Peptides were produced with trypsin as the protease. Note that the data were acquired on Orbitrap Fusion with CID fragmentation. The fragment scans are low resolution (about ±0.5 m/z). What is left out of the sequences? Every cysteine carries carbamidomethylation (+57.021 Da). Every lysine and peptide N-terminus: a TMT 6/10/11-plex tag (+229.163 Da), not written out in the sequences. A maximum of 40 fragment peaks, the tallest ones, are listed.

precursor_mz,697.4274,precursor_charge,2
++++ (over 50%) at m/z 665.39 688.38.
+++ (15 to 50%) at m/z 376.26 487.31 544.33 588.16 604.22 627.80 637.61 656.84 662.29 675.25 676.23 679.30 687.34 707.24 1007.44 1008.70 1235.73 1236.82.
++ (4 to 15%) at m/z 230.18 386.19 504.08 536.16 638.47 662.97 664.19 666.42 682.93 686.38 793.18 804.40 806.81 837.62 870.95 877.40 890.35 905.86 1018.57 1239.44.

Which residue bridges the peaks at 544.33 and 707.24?
Gap of 162.91 observed, consistent with residue mass 163.06 for tyrosine (Y).

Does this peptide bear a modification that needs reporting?
No, nothing to report.

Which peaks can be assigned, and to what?
376.26 y1; 386.19 b2; 487.31 b3; 544.33 b4; 687.34 y4; 688.38 precursor-H2O++; 707.24 b5; 804.40 b6; 1008.70 y7; 1018.57 b8

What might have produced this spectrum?
GVTGYPTLK
Conf.: confident
Also possible: none

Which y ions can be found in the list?
y1, y4 and y7.

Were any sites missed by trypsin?
Missed cleavages: none.

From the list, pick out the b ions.
b2, b3, b4, b5, b6 and b8.